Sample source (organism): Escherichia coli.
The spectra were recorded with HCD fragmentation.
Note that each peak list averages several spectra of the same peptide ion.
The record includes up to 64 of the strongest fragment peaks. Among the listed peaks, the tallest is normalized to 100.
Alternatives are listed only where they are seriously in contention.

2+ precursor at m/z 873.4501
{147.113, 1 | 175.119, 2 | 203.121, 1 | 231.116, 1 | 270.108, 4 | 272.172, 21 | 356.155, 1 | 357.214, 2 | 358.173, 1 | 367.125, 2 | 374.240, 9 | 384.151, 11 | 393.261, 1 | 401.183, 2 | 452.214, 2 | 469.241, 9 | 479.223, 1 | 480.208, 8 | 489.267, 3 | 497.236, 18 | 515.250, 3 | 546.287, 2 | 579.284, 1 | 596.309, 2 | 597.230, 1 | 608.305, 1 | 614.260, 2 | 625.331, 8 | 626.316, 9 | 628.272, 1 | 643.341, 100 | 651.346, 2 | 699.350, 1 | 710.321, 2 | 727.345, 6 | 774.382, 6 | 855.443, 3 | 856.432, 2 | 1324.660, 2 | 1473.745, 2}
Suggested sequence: IVAHGSAQALQAN[Deamidated]PDPR
Chance of being right: 0.55
Assigned peaks:
175.12 → y1
272.17 → y2
626.32 → y12-NH3++